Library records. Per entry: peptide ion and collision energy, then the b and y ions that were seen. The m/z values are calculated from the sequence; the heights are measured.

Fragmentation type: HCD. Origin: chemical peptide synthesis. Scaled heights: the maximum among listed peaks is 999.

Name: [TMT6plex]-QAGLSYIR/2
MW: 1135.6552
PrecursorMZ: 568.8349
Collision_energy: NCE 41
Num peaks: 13
175.12 999 y1+
288.20 90 y2+
358.23 420 b1+
429.27 180 b2+
451.27 60 y3+
486.29 430 b3+
538.30 80 y4+
599.37 420 b4+
651.38 40 y5+
686.40 719 b5+
708.40 120 y6+
779.44 270 y7+
849.47 170 b6+

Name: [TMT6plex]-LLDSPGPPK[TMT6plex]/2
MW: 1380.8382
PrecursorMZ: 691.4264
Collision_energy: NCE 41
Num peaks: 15
343.25 569 b1+
376.28 400 y1+
456.34 210 b2+
473.33 320 y2+
570.38 509 y3+
571.37 999 b3+
627.40 320 y4+
658.40 240 b4+
724.46 420 y5+
755.45 40 b5+
811.49 210 y6+
812.47 220 b6+
909.52 20 b7+
926.51 40 y7+
1039.60 30 y8+

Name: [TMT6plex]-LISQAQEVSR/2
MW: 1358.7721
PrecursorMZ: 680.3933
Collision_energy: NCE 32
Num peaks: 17
175.12 500 y1+
262.15 110 y2+
343.25 999 b1+
361.22 370 y3+
456.34 569 b2+
490.26 60 y4+
543.37 180 b3+
618.32 90 y5+
689.36 170 y6+
742.47 370 b5+
817.42 130 y7+
870.52 230 b6+
904.45 699 y8+
999.57 460 b7+
1017.53 759 y9+
1098.64 160 b8+
1185.67 160 b9+

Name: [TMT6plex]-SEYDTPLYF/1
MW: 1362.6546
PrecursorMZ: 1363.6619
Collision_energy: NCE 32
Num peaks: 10
317.20 40 b1+
329.15 40 y2+
446.24 170 b2+
539.29 40 y4+
609.31 80 b3+
724.34 999 b4+
825.38 420 b5+
922.44 80 b6+
1035.52 240 b7+
1198.58 110 b8+

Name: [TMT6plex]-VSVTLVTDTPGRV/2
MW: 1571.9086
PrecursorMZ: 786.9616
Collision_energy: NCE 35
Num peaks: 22
274.19 20 y2+
329.24 430 b1+
331.21 30 y3+
416.27 300 b2+
428.26 160 y4+
515.34 220 b3+
529.31 999 y5+
616.39 250 b4+
644.34 30 y6+
728.42 90 b12++
729.47 310 b5+
745.38 90 y7+
828.54 200 b6+
844.45 70 y8+
929.59 50 b7+
957.54 40 y9+
1044.61 370 b8+
1058.58 110 y10+
1145.66 100 b9+
1157.65 50 y11+
1244.68 190 y12+
1299.74 10 b11+

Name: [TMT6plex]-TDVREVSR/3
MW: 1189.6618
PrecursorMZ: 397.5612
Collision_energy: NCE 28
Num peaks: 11
175.12 50 y1+
262.15 10 y2+
323.69 10 y5++
331.22 20 b1+
351.21 10 b4++
361.22 30 y3+
373.22 999 y6++
415.73 10 b5++
446.24 480 b2+
490.26 60 y4+
508.78 10 b7++

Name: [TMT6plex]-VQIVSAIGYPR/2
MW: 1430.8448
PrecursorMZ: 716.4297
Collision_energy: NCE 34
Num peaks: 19
175.12 150 y1+
272.17 280 y2+
329.24 999 b1+
435.24 50 y3+
457.30 639 b2+
492.26 160 y4+
570.38 360 b3+
605.34 80 y5+
669.45 290 b4+
676.38 90 y6+
756.48 200 b5+
763.41 270 y7+
827.52 270 b6+
862.48 360 y8+
940.60 130 b7+
975.56 240 y9+
997.62 330 b8+
1103.62 589 y10+
1160.69 120 b9+

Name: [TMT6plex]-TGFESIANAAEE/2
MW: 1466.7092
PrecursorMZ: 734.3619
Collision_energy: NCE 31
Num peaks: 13
148.06 319 y1+
277.10 383 y2+
348.14 191 y3+
419.18 64 y4+
535.31 149 b3+
604.26 64 y6+
664.35 425 b4+
751.38 999 b5+
864.47 871 b6+
935.50 850 b7+
1049.55 510 b8+
1120.58 553 b9+
1191.62 340 b10+

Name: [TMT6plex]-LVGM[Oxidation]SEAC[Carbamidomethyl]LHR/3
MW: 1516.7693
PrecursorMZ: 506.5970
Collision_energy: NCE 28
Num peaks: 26
156.59 50 y2++
175.12 360 y1+
213.13 40 y3++
293.15 210 y4++
312.18 290 y2+
328.67 350 y5++
343.25 90 b1+
393.19 110 y6++
425.26 350 y3+
436.71 250 y7++
442.32 190 b2+
499.34 999 b3+
510.22 40 y8++
538.73 20 y9++
585.29 699 y4+
588.27 10 y10++
646.38 509 b4+
656.33 989 y5+
672.34 70 b10++
733.41 240 b5+
785.37 190 y6+
862.45 120 b6+
872.40 260 y7+
933.49 70 b7+
1093.52 30 b8+
1206.61 20 b9+

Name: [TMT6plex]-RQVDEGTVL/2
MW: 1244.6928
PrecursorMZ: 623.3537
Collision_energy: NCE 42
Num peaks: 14
132.10 120 y1+
231.17 130 y2+
364.72 999 b4++
386.27 90 b1+
429.24 180 b5++
457.75 300 b6++
508.27 260 b7++
514.33 30 b2+
557.81 50 b8++
613.40 30 b3+
728.43 250 b4+
857.47 90 b5+
914.49 130 b6+
1015.54 110 b7+

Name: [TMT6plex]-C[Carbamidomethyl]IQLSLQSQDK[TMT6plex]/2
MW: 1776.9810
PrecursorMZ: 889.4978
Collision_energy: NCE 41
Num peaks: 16
376.28 999 y1+
390.20 749 b1+
491.30 160 y2+
503.28 300 b2+
619.36 50 y3+
631.34 659 b3+
706.39 220 y4+
744.43 270 b4+
831.46 230 b5+
834.45 130 y5+
944.54 90 b6+
947.54 70 y6+
1034.57 150 y7+
1072.60 80 b7+
1147.65 80 y8+
1275.71 40 y9+